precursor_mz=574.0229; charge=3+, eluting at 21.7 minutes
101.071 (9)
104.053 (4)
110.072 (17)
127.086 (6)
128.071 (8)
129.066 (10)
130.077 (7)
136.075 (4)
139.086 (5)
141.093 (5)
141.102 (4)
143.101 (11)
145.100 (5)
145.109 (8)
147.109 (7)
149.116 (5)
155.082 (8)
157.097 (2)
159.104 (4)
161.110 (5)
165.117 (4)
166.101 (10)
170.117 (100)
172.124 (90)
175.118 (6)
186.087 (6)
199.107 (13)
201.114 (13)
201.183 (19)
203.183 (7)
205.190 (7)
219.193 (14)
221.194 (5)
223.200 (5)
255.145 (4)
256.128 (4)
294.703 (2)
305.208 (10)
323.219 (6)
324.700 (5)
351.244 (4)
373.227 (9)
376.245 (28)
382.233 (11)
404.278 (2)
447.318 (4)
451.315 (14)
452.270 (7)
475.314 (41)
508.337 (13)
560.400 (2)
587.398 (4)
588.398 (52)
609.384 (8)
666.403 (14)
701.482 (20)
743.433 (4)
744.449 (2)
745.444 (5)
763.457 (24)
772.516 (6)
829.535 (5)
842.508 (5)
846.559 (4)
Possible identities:
1) (itraq8)-AVLIAGQPGTGK(itraq8): 0.99
Formula: C63[13C]14H134N20[15N]2O21; Precursor mass error: -2.1 ppm; Explained intensity: 38%; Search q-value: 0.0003; Stretches of unproven order: none
Annotated peaks: 588.398 = b3; 475.314 = b2; 376.245 = b1; 763.457 = y5; 701.482 = b4; 451.315 = y1; 666.403 = y4; 508.337 = y2; 382.233 = y5++; 305.208 = intact tag; 373.227 = y5-H2O++; 101.071 = imm(Q); 609.384 = y3; 772.516 = b5; 324.700 = y4-H2O++; 745.444 = y5-H2O; 829.535 = b6; 447.318 = a2; 256.128 = PGT internal; 560.400 = a3

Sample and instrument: Proteins were digested with trypsin. The mass spectrometer used for acquisition was Q Exactive.